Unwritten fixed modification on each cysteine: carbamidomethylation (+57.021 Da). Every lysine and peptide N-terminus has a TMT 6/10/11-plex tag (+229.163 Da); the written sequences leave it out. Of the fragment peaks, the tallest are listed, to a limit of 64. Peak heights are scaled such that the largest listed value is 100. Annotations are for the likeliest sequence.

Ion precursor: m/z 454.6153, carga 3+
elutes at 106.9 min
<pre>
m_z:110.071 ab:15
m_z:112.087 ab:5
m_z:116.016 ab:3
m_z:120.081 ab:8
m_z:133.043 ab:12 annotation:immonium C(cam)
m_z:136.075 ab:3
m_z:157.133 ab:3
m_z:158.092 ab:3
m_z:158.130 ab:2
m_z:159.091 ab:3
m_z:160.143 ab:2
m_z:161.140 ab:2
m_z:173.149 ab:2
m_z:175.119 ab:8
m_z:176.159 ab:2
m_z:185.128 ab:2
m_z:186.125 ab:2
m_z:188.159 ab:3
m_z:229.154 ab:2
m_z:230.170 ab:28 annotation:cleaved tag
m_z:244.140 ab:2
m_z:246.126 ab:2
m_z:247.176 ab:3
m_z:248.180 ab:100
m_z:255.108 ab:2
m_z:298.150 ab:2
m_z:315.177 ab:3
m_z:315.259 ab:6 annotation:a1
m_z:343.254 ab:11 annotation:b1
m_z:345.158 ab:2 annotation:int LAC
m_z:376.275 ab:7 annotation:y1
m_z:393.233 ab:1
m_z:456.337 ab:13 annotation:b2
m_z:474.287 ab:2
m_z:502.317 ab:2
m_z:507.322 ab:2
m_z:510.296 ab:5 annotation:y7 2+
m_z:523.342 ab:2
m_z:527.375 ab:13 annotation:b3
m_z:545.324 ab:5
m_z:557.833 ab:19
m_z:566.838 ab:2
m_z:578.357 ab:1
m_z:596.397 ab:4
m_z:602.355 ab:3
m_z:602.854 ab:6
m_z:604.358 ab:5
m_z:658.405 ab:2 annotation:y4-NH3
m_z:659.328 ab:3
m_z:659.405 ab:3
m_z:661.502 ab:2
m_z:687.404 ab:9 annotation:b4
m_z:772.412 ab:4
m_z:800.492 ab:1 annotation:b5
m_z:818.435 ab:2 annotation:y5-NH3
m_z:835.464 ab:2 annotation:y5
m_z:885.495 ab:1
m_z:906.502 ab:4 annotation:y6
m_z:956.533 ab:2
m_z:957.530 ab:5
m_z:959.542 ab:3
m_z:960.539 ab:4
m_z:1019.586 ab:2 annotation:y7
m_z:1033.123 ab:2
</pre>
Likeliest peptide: LLACLEGK
Assignment confidence: probable
Modified residues: only the fixed ones
Calculated mass: 1360.8154 Da
Error: +6.4 ppm
Explained intensity: 31%
Backbone bonds with an ion: 6 of 7
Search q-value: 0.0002
Protein match: tRNA (32-2'-O)-methyltransferase regulator THADA (Thada, A8C756)
Protein positions: 1907-1914
Protein's organism: Mus musculus
Precursor neutral mass: 1360.824 Da
Order not shown by the fragments: E6-G7

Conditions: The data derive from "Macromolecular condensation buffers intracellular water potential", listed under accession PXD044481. Taxon: Mus musculus. Recorded for this sample: material: primary lung fibroblasts; tmt channels: control, hypoosmotic, hyperosmotic, low temperature, high temperature (duplicates) mixed in one run. Enzymatic digestion was performed using trypsin. Mass spectrometer Q Exactive, fragmentation HCD.